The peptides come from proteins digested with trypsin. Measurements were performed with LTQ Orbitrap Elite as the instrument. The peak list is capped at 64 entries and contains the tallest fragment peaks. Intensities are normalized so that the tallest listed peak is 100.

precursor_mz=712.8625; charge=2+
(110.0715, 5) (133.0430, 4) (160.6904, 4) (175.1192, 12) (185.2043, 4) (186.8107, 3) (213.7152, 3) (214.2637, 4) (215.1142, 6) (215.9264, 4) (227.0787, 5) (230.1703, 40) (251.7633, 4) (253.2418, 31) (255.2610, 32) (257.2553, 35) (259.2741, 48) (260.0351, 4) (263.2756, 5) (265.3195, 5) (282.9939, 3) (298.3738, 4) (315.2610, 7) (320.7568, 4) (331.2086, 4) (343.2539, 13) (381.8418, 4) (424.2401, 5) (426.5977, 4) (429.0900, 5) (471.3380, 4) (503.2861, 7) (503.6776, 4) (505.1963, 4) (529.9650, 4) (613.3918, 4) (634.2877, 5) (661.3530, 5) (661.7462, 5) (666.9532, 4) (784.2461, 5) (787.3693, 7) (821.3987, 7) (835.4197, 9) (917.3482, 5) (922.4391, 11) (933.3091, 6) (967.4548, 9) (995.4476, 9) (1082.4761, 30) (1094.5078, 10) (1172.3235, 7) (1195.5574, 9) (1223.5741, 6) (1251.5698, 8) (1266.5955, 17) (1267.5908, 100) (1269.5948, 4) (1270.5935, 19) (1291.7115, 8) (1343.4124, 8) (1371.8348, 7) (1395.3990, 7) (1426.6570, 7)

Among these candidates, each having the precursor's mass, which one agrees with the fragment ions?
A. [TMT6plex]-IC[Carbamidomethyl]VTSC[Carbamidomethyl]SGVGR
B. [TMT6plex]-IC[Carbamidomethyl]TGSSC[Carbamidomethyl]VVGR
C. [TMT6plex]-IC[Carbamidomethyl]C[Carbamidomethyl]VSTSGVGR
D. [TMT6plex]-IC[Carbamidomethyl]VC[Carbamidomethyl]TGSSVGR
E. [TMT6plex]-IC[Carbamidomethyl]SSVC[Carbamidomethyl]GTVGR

(B)

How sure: almost certain, 99%
Labelled peaks: Imm-C(cam) at 133.04, y1 at 175.12, y2-NH3 at 215.11, intact tag at 230.17, a1 at 315.26, y3 at 331.21, b1 at 343.25, b2 at 503.29, b4 at 661.35, y8 at 821.40, b6 at 835.42, y9 at 922.44, a7 at 967.45, b7 at 995.45, y10 at 1082.48, b8 at 1094.51